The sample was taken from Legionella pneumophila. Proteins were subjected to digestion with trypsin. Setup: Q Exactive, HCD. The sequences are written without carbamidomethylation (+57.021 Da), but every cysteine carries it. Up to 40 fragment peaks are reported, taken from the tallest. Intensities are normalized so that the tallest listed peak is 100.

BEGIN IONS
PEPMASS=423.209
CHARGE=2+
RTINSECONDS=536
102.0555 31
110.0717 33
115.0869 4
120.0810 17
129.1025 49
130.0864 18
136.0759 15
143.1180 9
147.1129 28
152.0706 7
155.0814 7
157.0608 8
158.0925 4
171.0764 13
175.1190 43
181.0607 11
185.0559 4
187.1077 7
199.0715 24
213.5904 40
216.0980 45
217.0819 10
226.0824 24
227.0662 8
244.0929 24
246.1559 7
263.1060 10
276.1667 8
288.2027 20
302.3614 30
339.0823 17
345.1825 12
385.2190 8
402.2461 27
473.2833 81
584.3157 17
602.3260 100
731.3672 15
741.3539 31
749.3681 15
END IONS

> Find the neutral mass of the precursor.
By the relation M = (m/z − 1.00728) × 2, M is 844.403 Da.

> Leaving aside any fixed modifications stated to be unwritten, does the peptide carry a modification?
None to report.

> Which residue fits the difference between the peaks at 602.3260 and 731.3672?
Gap: 129.0412 | Match: glutamate (E) | Residue mass: 129.0426

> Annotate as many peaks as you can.
  175.12 y1
  288.20 y2
  402.25 y3
  473.28 y4
  602.33 y5
  731.37 y6
  244.09 b2
  158.09 y1-NH3
  385.22 y3-NH3
  584.32 y5-H2O
  226.08 b2-H2O
  227.07 b2-NH3
  216.10 a2
  102.06 immonium E

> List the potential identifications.
NEEANIR (99%)

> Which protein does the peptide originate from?
Glycosyltransferase family 2 protein (I8Y58_000573, A0AAN5R3T6), residues 10 to 16; number of other genes with the same peptide: 3.

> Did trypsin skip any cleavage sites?
No missed sites.